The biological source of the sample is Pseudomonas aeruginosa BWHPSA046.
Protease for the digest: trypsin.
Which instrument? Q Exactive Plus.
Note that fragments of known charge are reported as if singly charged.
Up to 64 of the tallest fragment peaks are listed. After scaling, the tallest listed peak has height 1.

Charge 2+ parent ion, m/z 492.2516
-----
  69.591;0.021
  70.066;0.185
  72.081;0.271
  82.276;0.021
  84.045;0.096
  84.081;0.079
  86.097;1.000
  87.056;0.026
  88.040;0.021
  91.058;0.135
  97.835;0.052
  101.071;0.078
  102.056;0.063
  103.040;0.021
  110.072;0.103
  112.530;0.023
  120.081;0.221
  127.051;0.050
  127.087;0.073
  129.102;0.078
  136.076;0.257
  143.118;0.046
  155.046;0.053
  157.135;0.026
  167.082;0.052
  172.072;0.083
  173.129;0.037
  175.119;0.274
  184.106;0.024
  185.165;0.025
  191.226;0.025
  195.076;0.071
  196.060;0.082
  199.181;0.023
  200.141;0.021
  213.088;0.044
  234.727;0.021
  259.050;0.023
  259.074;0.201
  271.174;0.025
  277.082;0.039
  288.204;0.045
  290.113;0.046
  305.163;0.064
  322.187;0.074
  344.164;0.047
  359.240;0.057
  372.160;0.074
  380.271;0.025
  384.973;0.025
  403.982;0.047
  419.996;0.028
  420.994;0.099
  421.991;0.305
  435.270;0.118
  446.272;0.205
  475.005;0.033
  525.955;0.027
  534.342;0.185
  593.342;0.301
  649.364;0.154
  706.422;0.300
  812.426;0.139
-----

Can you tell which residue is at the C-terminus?
R (arginine).

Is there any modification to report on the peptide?
No, nothing to report.

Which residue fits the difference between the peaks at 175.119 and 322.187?
Between the peaks lies a gap of 147.068, matching phenylalanine (F), for which the residue mass is 147.068.

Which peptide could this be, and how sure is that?
- GNYDVIFR 0.99

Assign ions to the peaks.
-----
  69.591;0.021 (?)
  70.066;0.185 (?)
  72.081;0.271 (immonium V)
  82.276;0.021 (?)
  84.045;0.096 (?)
  84.081;0.079 (?)
  86.097;1.000 (immonium L/I)
  87.056;0.026 (immonium N)
  88.040;0.021 (immonium D)
  91.058;0.135 (?)
  97.835;0.052 (?)
  101.071;0.078 (?)
  102.056;0.063 (?)
  103.040;0.021 (?)
  110.072;0.103 (?)
  112.530;0.023 (?)
  120.081;0.221 (immonium F)
  127.051;0.050 (?)
  127.087;0.073 (?)
  129.102;0.078 (?)
  136.076;0.257 (immonium Y)
  143.118;0.046 (?)
  155.046;0.053 (b2-NH3)
  157.135;0.026 (?)
  167.082;0.052 (?)
  172.072;0.083 (b2)
  173.129;0.037 (?)
  175.119;0.274 (y1)
  184.106;0.024 (?)
  185.165;0.025 (?)
  191.226;0.025 (?)
  195.076;0.071 (?)
  196.060;0.082 (?)
  199.181;0.023 (?)
  200.141;0.021 (?)
  213.088;0.044 (?)
  234.727;0.021 (?)
  259.050;0.023 (?)
  259.074;0.201 (?)
  271.174;0.025 (?)
  277.082;0.039 (?)
  288.204;0.045 (?)
  290.113;0.046 (?)
  305.163;0.064 (y2-NH3)
  322.187;0.074 (y2)
  344.164;0.047 (?)
  359.240;0.057 (?)
  372.160;0.074 (?)
  380.271;0.025 (?)
  384.973;0.025 (?)
  403.982;0.047 (?)
  419.996;0.028 (?)
  420.994;0.099 (?)
  421.991;0.305 (?)
  435.270;0.118 (y3)
  446.272;0.205 (?)
  475.005;0.033 (?)
  525.955;0.027 (?)
  534.342;0.185 (y4)
  593.342;0.301 (?)
  649.364;0.154 (y5)
  706.422;0.300 (?)
  812.426;0.139 (y6)
-----

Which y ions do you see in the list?
y1, y2, y3, y4, y5 and y6.

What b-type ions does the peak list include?
b2.

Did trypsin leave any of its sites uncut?
None present.